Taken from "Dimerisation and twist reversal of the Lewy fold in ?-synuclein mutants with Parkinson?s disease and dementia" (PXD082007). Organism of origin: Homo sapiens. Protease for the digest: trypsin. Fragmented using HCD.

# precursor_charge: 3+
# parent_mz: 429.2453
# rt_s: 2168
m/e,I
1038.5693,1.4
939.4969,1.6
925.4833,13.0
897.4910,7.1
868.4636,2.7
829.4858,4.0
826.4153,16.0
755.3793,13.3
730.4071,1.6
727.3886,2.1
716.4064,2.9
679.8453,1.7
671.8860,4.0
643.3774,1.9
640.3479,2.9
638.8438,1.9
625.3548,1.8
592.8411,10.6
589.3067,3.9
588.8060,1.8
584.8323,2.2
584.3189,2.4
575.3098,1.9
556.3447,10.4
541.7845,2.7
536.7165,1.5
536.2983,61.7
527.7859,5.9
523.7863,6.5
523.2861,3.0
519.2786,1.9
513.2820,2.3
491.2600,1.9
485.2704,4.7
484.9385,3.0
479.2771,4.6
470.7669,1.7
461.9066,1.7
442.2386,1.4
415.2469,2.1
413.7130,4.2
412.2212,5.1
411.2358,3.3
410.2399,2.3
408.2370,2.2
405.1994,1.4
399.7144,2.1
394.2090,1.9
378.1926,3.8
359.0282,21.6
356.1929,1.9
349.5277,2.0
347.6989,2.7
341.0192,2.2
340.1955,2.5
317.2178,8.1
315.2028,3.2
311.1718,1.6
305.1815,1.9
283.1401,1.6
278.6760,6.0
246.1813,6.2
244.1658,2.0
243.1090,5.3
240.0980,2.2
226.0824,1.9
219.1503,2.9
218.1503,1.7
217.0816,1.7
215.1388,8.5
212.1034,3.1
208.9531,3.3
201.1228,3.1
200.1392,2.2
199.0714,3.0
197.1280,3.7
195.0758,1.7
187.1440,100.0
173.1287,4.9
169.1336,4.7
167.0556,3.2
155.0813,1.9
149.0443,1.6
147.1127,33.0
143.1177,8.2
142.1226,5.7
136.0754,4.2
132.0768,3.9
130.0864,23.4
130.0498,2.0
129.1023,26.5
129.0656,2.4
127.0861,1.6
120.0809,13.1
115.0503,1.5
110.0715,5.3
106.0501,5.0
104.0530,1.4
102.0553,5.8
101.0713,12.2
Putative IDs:
1. TINQIRQDAVK: 0.99
Molecular formula: C54H96N18O18
Theoretical neutral mass: 1284.7150 Da
Mass error: -0.7 ppm
Matched intensity: 52%
Backbone bonds with an ion: 8 of 10
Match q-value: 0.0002
Species: Homo sapiens
Identified fragments: imm. Q at 101.0713 | y1-H2O+ at 129.1023 | y1-NH3+ at 130.0864 | y1+ at 147.1127 | a2+ at 187.1440 | b2-H2O+ at 197.1280 | b2+ at 215.1388 | int. NQ at 243.1090 | y2+ at 246.1813 | b3-H2O+ at 311.1718 | y3+ at 317.2178 | int. INQ at 356.1929 | y7++ at 415.2469 | y8-NH3++ at 470.7669 | y8++ at 479.2771 | y9-NH3++ at 527.7859 | y9++ at 536.2983 | y10++ at 592.8411 | y6+ at 716.4064 | y7+ at 829.4858